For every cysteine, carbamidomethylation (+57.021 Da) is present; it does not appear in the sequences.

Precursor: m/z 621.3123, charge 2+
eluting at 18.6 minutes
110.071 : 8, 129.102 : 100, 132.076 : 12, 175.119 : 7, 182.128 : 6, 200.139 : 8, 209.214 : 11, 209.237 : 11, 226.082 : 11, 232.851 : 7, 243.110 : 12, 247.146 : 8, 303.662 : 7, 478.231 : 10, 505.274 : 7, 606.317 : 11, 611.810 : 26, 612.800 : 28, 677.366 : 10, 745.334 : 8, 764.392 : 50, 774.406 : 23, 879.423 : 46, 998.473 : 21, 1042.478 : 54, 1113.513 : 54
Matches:
  KAYDSATGTATR (confidence 99%)
Modified residues: none; Monoisotopic mass: 1240.6048 Da; Intensity explained: 54%; Bond coverage: 8 of 11; Measured neutral mass: 1240.610 Da; Order not shown by the fragments: G8-T11
Identified fragments:
175.119 y1
182.128 b2-H2O
200.139 b2
303.662 y6++
478.231 b4
505.274 y5
606.317 y6
612.800 prec-NH3++
677.366 y7
764.392 y8
879.423 y9
1042.478 y10
1113.513 y11

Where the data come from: The sample material stems from Burkholderia sp. H5.7(2011). Experimental condition: strain: SRS-46; genome: SAMN08567954; material: cells; treatment: uranyl nitrate; dose: 1000 µM uranium; time: 1 day; medium: 4 M medium with 0.04% yeast extract. Proteolysis: trypsin. Instrument: Q Exactive.